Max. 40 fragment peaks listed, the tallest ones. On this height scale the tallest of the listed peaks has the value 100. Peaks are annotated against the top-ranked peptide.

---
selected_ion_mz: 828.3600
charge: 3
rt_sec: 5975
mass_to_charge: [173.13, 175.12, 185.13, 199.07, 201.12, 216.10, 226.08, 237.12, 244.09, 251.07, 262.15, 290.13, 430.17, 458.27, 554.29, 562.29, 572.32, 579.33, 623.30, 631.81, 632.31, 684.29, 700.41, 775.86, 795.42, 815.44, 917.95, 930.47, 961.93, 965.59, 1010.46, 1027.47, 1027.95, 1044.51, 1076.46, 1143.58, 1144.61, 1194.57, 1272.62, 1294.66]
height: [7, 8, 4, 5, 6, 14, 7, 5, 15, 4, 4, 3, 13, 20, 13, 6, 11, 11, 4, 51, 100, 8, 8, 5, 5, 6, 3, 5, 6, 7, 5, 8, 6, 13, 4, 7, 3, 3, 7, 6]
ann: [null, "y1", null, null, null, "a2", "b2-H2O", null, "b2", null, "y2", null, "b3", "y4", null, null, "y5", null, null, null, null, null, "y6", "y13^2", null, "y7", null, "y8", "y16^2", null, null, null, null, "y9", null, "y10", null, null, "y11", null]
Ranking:
1. NEWMNEEDYEVNDDKNPVSR 90%
Modified residues: none | Elemental formula: C103H151N29O41S | Precursor error: +9.6 ppm | Matched intensity: 35% | Cleavages seen: 14 of 19 | Source protein: SWI/SNF complex subunit SMARCC2 (SMARCC2, Q8TAQ2) | Location: 249-268

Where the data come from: The sample was obtained from Homo sapiens. The fragmentation method was HCD.